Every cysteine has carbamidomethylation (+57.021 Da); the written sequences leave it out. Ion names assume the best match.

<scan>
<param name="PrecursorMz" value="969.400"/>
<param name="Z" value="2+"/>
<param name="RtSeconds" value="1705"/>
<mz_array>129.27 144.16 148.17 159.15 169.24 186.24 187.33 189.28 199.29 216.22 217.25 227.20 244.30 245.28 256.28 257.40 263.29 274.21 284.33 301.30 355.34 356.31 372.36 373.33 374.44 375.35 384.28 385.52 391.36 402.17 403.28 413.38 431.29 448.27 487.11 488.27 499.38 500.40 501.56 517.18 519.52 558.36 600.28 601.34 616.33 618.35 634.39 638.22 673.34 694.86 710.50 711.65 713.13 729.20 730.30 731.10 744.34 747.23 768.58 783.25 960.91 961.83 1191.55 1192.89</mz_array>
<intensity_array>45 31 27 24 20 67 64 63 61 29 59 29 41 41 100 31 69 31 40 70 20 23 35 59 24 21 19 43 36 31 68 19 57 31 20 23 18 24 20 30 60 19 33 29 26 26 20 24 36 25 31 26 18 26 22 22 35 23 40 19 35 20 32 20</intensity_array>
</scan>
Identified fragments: y1 at 148.17; a2 at 189.28; b2-H2O at 199.29; b2 at 217.25; b3-H2O at 256.28; y2 at 263.29; b3 at 274.21; y3 at 391.36; b4 at 403.28; y4 at 448.27; b5-H2O at 499.38; b5-NH3 at 500.40; y5 at 519.52; y6-H2O at 616.33; b6 at 618.35; y6 at 634.39; b13^2+ at 710.50; y14^2+ at 768.58; y11 at 1191.55
ID: DTGENTEGKKDEDAGQDE, 99%
Mods: none; Formula: C74H116N22O39; Monoisotopic mass: 1936.7770 Da; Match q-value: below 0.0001; Protein: S-arrestin (Sag, P20443); Position in protein: 386-403; Neutral mass: 1936.785 Da

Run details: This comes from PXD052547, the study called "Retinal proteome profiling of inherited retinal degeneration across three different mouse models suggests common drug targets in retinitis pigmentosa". The analysed material came from Mus musculus. Conditions of this sample: material: retina; genotype: RhoP23H/WT heterozygous; health: retinitis pigmentosa model (autosomal dominant). Digestion protease: trypsin. How were the spectra acquired? On Orbitrap Fusion Lumos, using HCD. MS2 resolution: low (0.5 m/z tolerance).